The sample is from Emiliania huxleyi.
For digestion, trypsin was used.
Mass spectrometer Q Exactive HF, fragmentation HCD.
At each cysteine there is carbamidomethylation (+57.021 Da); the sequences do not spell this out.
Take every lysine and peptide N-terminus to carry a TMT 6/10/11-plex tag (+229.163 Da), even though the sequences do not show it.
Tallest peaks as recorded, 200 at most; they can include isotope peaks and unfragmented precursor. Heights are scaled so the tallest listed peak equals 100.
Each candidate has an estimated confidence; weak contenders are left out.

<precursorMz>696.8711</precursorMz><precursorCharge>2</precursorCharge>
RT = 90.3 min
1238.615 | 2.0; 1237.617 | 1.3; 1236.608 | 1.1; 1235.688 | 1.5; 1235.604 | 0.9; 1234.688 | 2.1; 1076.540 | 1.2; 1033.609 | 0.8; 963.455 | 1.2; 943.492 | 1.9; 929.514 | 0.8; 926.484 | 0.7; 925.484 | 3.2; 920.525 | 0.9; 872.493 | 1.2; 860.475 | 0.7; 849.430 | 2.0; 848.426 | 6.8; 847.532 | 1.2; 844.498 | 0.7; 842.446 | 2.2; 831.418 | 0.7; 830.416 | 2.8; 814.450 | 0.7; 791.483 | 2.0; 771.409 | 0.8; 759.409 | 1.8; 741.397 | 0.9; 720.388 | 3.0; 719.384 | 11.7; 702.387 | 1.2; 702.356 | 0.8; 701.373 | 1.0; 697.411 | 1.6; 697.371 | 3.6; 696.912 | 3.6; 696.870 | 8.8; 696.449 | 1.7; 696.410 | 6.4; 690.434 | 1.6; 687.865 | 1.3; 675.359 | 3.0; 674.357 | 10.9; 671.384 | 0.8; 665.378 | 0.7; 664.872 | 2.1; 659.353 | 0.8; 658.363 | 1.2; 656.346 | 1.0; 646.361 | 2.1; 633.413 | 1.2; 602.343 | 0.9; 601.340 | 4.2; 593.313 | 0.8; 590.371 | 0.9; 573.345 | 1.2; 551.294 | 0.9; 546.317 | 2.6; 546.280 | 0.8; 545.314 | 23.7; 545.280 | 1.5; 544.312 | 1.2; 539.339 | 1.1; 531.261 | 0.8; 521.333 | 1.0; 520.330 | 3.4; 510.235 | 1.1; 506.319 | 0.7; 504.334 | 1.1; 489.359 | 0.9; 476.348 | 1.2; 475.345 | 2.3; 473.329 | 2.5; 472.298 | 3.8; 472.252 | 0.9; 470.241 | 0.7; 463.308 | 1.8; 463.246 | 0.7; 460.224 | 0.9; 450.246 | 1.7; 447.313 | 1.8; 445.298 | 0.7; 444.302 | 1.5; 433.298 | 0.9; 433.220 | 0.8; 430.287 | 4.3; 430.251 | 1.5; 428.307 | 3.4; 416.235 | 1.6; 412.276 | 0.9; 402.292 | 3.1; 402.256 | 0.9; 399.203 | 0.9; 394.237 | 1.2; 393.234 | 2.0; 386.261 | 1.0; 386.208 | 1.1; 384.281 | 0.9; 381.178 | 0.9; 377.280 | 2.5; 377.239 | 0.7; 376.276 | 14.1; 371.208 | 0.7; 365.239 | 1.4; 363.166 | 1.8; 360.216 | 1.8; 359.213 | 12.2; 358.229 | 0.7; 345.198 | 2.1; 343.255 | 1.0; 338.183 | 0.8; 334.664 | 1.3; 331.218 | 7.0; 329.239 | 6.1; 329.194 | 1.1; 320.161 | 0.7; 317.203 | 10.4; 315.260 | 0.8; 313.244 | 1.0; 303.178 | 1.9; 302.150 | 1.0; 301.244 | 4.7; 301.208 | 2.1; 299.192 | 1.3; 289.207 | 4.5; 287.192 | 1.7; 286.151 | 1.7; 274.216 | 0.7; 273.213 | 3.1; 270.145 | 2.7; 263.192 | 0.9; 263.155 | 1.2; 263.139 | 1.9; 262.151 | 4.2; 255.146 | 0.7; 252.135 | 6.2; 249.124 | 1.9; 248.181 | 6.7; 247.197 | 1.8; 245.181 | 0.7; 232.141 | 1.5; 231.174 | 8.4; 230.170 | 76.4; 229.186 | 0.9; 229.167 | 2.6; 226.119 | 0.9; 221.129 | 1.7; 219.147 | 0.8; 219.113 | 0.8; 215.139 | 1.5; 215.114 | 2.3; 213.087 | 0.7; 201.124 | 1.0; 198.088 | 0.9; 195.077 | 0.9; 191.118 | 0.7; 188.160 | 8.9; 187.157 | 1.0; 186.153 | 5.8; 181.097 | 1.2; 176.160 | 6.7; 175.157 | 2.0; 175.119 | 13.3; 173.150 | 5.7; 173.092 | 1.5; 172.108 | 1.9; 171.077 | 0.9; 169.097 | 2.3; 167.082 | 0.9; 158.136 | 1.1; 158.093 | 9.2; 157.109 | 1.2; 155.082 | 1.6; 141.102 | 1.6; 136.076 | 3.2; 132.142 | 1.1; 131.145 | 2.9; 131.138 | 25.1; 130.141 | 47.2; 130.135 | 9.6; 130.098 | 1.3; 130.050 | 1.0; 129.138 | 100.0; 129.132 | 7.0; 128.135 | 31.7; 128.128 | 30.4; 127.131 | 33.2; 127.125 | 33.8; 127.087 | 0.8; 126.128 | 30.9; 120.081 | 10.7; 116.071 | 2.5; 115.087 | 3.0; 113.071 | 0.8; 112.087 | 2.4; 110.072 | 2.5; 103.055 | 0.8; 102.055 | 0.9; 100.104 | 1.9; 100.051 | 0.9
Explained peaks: 175.12 (y1 +R), 232.14 (y2 +G), 303.18 (y3 +A), 450.25 (y4 +F), 551.29 (y5 +T), 719.38 (y7 +PA), 848.43 (y8 +E), 963.46 (y9 +D), 1076.54 (y10 +L), 317.20 (b1 +S), 430.29 (b2 +L), 545.31 (b3 +D), 674.36 (b4 +E), 771.41 (b5 +P), 842.45 (b6 +A), 943.49 (b7 +T), 157.11 (y1-H2O), 158.09 (y1-NH3), 215.11 (y2-NH3), 286.15 (y3-NH3), 433.22 (y4-NH3), 701.37 (y7-H2O), 702.36 (y7-NH3), 830.42 (y8-H2O), 412.28 (b2-H2O), 656.35 (b4-H2O), 925.48 (b7-H2O), 289.21 (a1), 402.29 (a2), 646.36 (a4), 814.45 (a6), 687.87 (prec-H2O(2+)), 696.87 (prec(2+)), 252.14 (PAT-H2O internal), 270.15 (PAT internal), 302.15 (ATF-H2O internal), 320.16 (ATF internal), 102.06 (immonium E), 112.09 (immonium R-NH3), 120.08 (immonium F), 230.17 (cleaved tag), 126.13 (tag reporter), 127.13 (tag reporter), 127.13 (tag reporter), 128.13 (tag reporter), 128.14 (tag reporter), 129.13 (tag reporter), 129.14 (tag reporter), 130.14 (tag reporter), 130.14 (tag reporter), 131.14 (tag reporter), 131.15 (tag reporter), 132.14 (tag reporter 13C), 231.17 (cleaved tag 13C), 546.32 (b3 13C), 675.36 (b4 13C), 697.37 (prec(2+) 13C), 720.39 (y7 13C), 831.42 (y8-H2O 13C), 849.43 (y8 13C), 926.48 (b7-H2O 13C)
ID: SLDEPATFAGR, 0.99
Mods: only the fixed ones
Matched intensity: 70%
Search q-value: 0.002
Observed mass: 1391.728 Da
Peptide ends: one end was not made by the enzyme
Order not fixed by the main ion series: none